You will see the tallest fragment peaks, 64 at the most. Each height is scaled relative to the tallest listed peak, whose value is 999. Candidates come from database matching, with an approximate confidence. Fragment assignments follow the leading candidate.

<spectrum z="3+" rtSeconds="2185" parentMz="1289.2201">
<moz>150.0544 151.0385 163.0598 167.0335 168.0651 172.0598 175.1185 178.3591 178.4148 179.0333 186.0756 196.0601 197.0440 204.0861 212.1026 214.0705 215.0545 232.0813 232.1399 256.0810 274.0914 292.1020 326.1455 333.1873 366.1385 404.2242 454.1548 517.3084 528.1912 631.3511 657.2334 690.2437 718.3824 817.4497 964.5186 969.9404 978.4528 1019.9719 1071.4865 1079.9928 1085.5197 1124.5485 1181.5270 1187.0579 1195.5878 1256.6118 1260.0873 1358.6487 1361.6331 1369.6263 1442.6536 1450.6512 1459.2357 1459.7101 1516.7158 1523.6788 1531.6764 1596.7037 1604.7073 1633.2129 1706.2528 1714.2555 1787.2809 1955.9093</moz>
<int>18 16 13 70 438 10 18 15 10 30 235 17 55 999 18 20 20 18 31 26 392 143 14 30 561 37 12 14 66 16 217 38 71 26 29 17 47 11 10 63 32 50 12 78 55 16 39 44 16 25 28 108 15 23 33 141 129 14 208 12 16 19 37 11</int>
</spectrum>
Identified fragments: {"175.1185": "y1", "232.1399": "y2", "333.1873": "y3", "404.2242": "y4", "517.3084": "y5", "631.3511": "y6", "718.3824": "y7", "817.4497": "y8", "964.5186": "y9", "1124.5485": "y10", "1195.5878": "y11", "1358.6487": "y12", "1516.7158": "y14", "1955.9093": "y18", "978.4528": "y18++", "969.9404": "y18-NH3++", "1019.9719": "y19-H2O++", "168.0651": "HexNAc-2H2O oxonium", "186.0756": "HexNAc-H2O oxonium", "204.0861": "HexNAc oxonium", "274.0914": "NeuAc-H2O oxonium", "292.1020": "NeuAc oxonium", "366.1385": "HexHexNAc oxonium", "528.1912": "Hex2HexNAc oxonium", "657.2334": "HexHexNAcNeuAc oxonium", "1085.5197": "Y0++", "1187.0579": "Y1++", "1260.0873": "Y1+Fuc++", "1361.6331": "Y2+Fuc++", "1369.6263": "Y3++", "1450.6512": "Y4++", "1531.6764": "Y5++", "212.1026": "internal PN", "326.1455": "internal PNN"}
Putative peptide: ITPNNN[Glycan:HexNAc3Hex4Fuc1NeuAc1]GTYAC[Carbamidomethyl]FVSNLATGR with an M+1 precursor
Reliability: fairly confident, 90%
Formula: C157H250N32O78S | Calculated mass: 3863.6300 Da | Explained intensity: 80% | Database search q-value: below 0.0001 | Observed mass: 3864.638 Da (M+1 peak) | Order taken from the database: I1-T2, P3-N6, G7-T8

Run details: Digestion was done with trypsin. Acquired with HCD fragmentation.